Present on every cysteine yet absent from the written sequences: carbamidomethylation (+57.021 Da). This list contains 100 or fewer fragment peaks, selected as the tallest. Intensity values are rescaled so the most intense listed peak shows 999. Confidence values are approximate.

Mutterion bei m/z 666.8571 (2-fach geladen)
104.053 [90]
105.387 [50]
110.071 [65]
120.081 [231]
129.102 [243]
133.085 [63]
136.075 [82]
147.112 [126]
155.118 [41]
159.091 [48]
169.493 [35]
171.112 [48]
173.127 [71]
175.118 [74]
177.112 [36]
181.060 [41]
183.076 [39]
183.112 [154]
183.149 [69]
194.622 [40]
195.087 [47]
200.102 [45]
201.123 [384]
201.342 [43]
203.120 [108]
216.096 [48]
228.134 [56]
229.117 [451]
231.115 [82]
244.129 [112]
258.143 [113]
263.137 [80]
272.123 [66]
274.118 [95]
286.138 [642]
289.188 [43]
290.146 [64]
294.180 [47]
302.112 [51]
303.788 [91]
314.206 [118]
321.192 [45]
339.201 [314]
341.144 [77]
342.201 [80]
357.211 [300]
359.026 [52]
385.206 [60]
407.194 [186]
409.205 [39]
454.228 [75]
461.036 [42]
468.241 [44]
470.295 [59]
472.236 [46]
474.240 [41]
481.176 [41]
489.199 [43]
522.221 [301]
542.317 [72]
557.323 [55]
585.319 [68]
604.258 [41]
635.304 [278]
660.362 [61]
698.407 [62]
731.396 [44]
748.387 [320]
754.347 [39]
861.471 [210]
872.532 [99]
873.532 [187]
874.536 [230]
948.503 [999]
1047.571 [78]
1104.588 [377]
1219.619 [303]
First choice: IDGVSLLIDMEK
How sure: almost certain
Calculated mass: 1331.7007 Da | Precursor mass error: -0.8 ppm | Intensity explained: 63% | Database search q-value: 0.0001 | Specificity: one end was not made by the enzyme | Residues whose order the peaks leave open: M10-E11
Peak annotations: 104.053 (immonium M), 129.102 (y1-18), 147.112 (y1), 201.123 (a2), 229.117 (b2), 244.129 (internal GVS), 258.143 (a3), 272.123 (internal DGV), 286.138 (b3), 314.206 (internal SLL), 342.201 (internal LID), 357.211 (a4), 385.206 (b4), 407.194 (y3), 454.228 (b5-18), 472.236 (b5), 489.199 (internal IDME), 522.221 (y4), 557.323 (a6), 585.319 (b6), 635.304 (y5), 698.407 (b7), 748.387 (y6), 861.471 (y7), 948.503 (y8), 1047.571 (y9), 1104.588 (y10), 1219.619 (y11)

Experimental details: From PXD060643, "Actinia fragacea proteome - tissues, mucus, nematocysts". Species: Actinia fragacea. Protein digestion was performed with trypsin. Spectra were recorded on Q Exactive HF using HCD fragmentation.